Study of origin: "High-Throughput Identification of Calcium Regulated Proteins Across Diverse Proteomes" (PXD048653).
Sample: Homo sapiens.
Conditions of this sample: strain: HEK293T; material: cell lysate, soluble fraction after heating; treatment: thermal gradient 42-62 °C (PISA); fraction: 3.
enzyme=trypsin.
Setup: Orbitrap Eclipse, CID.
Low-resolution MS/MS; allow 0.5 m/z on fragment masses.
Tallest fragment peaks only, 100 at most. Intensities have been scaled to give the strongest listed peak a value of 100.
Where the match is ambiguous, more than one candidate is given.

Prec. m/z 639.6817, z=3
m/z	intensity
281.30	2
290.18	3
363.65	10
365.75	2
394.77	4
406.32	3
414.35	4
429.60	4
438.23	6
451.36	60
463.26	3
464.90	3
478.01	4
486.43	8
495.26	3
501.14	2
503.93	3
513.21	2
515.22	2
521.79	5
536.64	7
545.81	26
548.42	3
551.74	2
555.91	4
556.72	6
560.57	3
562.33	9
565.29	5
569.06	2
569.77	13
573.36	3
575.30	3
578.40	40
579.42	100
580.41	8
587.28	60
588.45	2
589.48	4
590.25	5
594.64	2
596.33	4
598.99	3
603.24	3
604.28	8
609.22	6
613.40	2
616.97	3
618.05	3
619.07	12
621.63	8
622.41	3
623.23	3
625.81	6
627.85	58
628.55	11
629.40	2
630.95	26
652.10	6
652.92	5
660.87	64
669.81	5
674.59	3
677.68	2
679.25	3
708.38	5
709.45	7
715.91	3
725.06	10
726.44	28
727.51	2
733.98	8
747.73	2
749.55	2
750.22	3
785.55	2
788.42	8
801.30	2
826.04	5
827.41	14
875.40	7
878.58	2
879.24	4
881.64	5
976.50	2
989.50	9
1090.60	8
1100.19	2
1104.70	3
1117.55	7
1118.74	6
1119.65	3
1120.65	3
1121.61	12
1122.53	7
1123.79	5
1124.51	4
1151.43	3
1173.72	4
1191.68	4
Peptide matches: {"[TMTpro]-TGPNNSNTTFQK[TMTpro]": 0.99}
Mods: a TMTpro tag on the N-terminus and a TMTpro tag on K12
Monoisotopic mass: 1916.0249 Da
Error: -0.8 ppm
Cleavages seen: 9 of 11
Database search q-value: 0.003
Cleavage: one end was not made by the enzyme
Explained peaks:
451.36,y(1)+
579.42,y(2)+
726.44,y(3)+
363.65,y(3)++
827.41,y(4)+
521.79,y(6)++
565.29,y(7)++
406.32,b(1)+
463.26,b(2)+
788.42,b(5)+
875.40,b(6)+
989.50,b(7)+
1090.60,b(8)+
545.81,b(8)++
1191.68,b(9)+
562.33,y(2)-NH3+
587.28,b(9)-H2O++
660.87,b(10)-H2O++
725.06,b(11)-H2O++
580.41,y(2)+ 13C
727.51,y(3)+ 13C